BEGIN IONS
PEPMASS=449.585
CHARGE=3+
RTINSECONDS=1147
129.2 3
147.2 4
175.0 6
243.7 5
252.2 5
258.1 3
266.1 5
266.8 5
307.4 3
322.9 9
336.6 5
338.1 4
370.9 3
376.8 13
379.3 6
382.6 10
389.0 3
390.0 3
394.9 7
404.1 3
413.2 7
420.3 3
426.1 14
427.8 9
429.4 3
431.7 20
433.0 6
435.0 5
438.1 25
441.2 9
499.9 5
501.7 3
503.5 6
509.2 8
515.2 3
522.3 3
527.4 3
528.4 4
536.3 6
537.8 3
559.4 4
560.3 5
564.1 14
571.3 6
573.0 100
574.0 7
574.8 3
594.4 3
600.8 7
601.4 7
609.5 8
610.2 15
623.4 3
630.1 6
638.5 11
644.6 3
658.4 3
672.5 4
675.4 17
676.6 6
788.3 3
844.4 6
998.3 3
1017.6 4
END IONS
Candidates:
* AMKEVLGDKVEK (prob. 99%)
Modifications: none | Molecular formula: C58H103N15O19S | Measured neutral mass: 1345.733 Da | Residues the ladder does not order: E4-V5, G7-D8, K9-V10
Marked peaks: 147.2 [y_1], 382.6 [y_10 3+], 426.1 [y_11 3+], 509.2 [y_9 2+], 536.3 [b_10 2+], 559.4 [b_5], 564.1 [y_10-H2O 2+], 573.0 [y_10 2+], 600.8 [b_11 2+], 638.5 [y_11 2+], 672.5 [b_6], 675.4 [y_6], 676.6 [y_6 isotope], 788.3 [y_7], 844.4 [b_8]

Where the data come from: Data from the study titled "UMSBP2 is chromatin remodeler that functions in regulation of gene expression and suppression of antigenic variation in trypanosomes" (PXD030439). Organism of origin: Trypanosoma brucei. enzyme=trypsin. For these measurements the instrument was LTQ Orbitrap and fragmentation was done by CID. Fragment masses are of low resolution, good to about 0.5 m/z.